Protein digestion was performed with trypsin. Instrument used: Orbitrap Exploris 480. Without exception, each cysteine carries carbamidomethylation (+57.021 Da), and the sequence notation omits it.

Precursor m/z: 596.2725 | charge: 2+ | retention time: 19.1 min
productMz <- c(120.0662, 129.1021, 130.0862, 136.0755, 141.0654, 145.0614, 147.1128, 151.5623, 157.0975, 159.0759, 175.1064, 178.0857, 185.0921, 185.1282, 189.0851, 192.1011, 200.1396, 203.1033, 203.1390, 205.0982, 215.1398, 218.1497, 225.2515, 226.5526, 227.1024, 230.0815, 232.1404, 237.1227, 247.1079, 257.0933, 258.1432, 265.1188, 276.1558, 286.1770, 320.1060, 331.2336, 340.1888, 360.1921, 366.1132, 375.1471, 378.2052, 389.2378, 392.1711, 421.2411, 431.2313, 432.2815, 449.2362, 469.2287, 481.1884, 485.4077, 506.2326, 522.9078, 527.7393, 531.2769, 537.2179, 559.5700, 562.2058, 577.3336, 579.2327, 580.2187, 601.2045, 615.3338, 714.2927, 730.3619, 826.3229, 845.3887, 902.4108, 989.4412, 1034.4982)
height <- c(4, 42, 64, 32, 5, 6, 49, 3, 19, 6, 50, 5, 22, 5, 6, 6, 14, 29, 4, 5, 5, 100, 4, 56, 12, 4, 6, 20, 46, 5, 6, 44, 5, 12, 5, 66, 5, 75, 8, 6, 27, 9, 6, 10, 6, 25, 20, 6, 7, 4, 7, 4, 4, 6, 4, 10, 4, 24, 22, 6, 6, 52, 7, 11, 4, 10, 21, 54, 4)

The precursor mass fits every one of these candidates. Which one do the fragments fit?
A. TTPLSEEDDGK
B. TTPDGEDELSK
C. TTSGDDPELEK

Pick C, TTSGDDPELEK. Per candidate, the matched b and y ions number 3 for A, 3 for B and 9 for C.

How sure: confident, 99%
Marked peaks:
| m/z | ion |
|---|---|
| 129.1021 | y1-H2O |
| 130.0862 | y1-NH3 |
| 147.1128 | y1 |
| 175.1064 | a2 |
| 185.0921 | b2-H2O |
| 203.1033 | b2 |
| 258.1432 | y2-H2O |
| 276.1558 | y2 |
| 340.1888 | int. PEL |
| 389.2378 | y3 |
| 469.2287 | int. PELE |
| 615.3338 | y5 |
| 730.3619 | y6 |
| 845.3887 | y7 |
| 902.4108 | y8 |
| 989.4412 | y9 |